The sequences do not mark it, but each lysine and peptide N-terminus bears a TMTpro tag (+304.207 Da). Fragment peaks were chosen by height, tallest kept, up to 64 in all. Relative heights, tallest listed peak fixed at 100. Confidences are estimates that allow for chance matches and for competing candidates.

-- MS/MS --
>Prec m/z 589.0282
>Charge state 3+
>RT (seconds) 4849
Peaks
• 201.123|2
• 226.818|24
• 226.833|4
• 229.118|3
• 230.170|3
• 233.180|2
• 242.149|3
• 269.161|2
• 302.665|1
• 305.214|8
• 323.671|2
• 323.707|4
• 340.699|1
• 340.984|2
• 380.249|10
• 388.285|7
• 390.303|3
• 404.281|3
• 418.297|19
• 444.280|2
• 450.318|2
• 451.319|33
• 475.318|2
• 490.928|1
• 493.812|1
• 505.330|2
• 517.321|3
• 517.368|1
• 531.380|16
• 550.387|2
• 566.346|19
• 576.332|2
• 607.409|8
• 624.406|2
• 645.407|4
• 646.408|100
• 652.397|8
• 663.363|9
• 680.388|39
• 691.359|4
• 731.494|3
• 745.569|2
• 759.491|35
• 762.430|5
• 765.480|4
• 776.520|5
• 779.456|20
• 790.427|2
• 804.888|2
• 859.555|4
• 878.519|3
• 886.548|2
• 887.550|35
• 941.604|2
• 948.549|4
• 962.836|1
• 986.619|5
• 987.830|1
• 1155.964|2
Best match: LIDLQVVNDK
Chance of being right: 99%
Modifications: only the fixed ones
Theoretical neutral mass: 1764.0642 Da
Error: -0.8 ppm
Matched intensity: 73%
Organism: Bdellovibrio bacteriovorus
Measured neutral mass: 1764.063 Da
Fragment assignments: 451.319: y1; 566.346: y2; 680.388: y3; 340.699: y3^2+; 779.456: y4; 878.519: y5; 418.297: b1; 531.380: b2; 646.408: b3; 759.491: b4; 887.550: b5; 986.619: b6; 663.363: y3-NH3; 762.430: y4-NH3; 390.303: a1; 731.494: a4; 859.555: a5; 201.123: internal ID-CO; 229.118: internal ID; 242.149: internal LQ; 305.214: cleaved tag

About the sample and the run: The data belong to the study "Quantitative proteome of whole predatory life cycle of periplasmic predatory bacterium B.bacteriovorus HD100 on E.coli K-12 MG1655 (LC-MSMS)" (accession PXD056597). The sample originates from Bdellovibrio bacteriovorus HD100. Experimental condition: strain: HD100 and K-12 MG1655; material: cell pellet; genotype: wild type; medium: Ca/HEPES buffer. The peptides result from digestion with trypsin. Acquired on Orbitrap Fusion Lumos.